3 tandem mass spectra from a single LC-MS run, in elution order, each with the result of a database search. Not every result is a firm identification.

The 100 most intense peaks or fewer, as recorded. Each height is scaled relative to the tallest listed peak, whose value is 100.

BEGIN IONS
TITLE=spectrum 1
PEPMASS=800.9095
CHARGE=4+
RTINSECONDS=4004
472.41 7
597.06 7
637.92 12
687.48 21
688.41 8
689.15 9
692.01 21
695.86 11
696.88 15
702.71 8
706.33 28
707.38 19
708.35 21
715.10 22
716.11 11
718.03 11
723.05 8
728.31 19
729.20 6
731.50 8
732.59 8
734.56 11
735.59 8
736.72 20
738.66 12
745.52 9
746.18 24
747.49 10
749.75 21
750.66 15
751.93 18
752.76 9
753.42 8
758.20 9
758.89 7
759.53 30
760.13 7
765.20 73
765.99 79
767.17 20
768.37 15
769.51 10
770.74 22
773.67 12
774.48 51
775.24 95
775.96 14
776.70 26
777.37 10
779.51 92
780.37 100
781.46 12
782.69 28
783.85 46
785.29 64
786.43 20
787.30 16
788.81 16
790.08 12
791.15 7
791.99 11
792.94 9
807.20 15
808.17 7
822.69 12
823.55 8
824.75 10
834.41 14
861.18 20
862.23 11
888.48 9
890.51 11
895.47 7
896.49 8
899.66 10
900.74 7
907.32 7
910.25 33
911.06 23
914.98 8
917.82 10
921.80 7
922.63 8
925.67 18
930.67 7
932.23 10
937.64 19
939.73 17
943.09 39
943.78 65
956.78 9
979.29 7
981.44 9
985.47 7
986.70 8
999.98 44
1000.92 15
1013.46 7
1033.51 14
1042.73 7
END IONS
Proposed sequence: unknown

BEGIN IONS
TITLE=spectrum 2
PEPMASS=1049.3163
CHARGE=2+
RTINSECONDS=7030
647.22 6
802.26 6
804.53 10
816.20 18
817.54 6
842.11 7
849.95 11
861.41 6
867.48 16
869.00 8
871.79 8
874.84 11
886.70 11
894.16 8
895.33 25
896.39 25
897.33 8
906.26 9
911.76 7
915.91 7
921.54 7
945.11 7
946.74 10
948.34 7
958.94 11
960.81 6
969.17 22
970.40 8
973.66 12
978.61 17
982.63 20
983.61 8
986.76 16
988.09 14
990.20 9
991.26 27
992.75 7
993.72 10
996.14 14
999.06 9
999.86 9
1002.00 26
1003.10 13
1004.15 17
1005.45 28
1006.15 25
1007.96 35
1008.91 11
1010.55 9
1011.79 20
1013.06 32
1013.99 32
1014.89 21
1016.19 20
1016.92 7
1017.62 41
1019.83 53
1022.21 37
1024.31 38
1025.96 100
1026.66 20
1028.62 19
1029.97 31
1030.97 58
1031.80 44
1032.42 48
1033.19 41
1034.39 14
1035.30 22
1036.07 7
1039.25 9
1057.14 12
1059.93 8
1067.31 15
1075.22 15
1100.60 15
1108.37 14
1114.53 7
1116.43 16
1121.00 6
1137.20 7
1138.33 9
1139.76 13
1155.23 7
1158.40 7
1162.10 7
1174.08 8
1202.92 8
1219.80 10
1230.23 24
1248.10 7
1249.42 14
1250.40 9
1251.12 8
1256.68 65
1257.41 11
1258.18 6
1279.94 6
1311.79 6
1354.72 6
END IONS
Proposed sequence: unidentified

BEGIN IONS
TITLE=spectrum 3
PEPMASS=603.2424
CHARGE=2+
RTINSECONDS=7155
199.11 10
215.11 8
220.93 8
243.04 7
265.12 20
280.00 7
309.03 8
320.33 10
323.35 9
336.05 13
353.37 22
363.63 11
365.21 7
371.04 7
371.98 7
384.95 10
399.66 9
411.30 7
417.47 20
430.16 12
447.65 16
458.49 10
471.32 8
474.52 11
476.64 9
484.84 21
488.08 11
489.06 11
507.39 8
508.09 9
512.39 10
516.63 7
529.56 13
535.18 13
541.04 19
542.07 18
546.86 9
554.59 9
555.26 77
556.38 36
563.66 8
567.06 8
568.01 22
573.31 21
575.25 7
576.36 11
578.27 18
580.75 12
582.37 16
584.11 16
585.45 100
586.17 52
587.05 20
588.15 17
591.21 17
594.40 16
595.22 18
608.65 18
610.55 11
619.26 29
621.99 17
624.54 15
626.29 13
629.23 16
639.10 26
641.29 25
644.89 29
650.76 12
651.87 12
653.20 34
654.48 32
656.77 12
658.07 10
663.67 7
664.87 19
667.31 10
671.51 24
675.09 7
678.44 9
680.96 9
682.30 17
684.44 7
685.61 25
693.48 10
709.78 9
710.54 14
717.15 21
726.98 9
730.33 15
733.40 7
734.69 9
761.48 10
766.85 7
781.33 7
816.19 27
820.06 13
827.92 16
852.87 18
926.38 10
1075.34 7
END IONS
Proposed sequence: no confident match

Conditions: The enzyme used for digestion was trypsin. Fragmentation used: CID. The fragment scans are low resolution (about ±0.5 m/z).